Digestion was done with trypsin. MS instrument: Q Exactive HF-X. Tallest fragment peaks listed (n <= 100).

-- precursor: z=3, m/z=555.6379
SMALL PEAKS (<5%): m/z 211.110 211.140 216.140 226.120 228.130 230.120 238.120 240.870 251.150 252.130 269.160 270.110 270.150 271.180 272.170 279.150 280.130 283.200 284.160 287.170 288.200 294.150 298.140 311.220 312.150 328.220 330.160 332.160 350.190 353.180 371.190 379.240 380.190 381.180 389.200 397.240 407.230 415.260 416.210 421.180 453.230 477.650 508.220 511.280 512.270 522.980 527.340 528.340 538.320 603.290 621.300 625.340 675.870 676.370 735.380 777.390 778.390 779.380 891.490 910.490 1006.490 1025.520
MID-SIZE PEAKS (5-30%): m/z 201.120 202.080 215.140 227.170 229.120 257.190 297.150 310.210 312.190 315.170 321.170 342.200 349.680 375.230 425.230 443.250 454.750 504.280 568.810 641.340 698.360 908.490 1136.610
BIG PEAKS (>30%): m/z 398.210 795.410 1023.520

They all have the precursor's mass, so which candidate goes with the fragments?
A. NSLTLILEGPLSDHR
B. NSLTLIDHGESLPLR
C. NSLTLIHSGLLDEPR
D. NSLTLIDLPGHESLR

Best fit: D
The number of matched b and y ions is 9 for A, 12 for B, 10 for C and 20 for D.

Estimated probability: 0.99
Fragment ions:
| m/z | ion |
|---|---|
| 202.080 | b2+ |
| 215.140 | int. LT |
| 229.120 | int. ID |
| 271.180 | y2-NH3+ |
| 287.170 | a3+ |
| 288.200 | y2+ |
| 297.150 | b3-H2O+ |
| 298.140 | b3-NH3+ |
| 310.210 | int. LTL-H2O |
| 315.170 | b3+ |
| 321.170 | y5++ |
| 328.220 | int. LTL |
| 342.200 | int. LID |
| 349.680 | y6++ |
| 375.230 | y3+ |
| 389.200 | y7-H2O++ |
| 398.210 | y7++ |
| 416.210 | b4+ |
| 421.180 | int. PGHE |
| 443.250 | int. TLID |
| 454.750 | y8++ |
| 504.280 | y4+ |
| 511.280 | b5-H2O+ |
| 512.270 | y9++ |
| 568.810 | y10++ |
| 621.300 | int. PGHESL |
| 625.340 | y11++ |
| 641.340 | y5+ |
| 675.870 | y12++ |
| 676.370 | y12++ iso1 |
| 698.360 | y6+ |
| 777.390 | y7-H2O+ |
| 778.390 | y7-NH3+ |
| 795.410 | y7+ |
| 908.490 | y8+ |
| 1006.490 | y9-NH3+ |
| 1023.520 | y9+ |
| 1136.610 | y10+ |